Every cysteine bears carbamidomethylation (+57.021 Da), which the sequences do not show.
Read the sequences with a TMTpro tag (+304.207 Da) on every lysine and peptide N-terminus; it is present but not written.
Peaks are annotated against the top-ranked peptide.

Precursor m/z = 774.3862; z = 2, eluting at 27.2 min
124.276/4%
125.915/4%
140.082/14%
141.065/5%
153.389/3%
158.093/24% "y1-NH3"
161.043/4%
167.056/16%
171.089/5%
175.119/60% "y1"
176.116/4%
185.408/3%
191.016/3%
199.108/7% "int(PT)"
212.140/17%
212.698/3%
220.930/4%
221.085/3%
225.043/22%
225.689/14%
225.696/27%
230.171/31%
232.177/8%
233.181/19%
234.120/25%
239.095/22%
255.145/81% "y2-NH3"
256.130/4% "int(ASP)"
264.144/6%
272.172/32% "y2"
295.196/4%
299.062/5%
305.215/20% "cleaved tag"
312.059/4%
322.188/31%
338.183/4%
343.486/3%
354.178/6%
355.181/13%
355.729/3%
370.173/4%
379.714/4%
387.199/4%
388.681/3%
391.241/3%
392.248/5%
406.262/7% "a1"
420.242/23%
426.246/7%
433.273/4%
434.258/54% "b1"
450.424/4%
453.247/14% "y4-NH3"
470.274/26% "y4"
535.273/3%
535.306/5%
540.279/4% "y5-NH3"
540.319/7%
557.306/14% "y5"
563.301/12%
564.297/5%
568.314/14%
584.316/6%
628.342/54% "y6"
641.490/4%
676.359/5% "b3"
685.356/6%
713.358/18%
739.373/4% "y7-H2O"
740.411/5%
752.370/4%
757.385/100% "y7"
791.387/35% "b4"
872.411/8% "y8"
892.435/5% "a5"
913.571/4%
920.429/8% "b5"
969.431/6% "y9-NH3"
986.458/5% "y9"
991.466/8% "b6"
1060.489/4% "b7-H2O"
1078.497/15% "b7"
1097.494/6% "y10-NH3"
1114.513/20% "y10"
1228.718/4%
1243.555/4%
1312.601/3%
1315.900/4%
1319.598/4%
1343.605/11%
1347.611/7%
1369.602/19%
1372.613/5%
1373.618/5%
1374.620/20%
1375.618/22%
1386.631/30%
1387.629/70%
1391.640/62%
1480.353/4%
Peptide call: EQNDEASPTPR - very strong
Molecular formula: C57[13C]7H103N17[15N]2O25
Precursor error: +2.0 ppm
Explained intensity: 45%
Bonds covered: 9 of 10
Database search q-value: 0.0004
Protein match: Tubulointerstitial nephritis antigen-like (Tinagl1, Q9EQT5)
Protein positions: 298-308
Order not shown by the fragments: P8-T9

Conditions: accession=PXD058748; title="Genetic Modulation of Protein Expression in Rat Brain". Species sampled: Rattus norvegicus. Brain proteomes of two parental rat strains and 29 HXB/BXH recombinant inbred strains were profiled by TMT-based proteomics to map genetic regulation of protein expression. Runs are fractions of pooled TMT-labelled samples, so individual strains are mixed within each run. Sample conditions: material: whole brain. For digestion, trypsin was used. The measurements used Orbitrap Fusion as the mass spectrometer and HCD for fragmentation.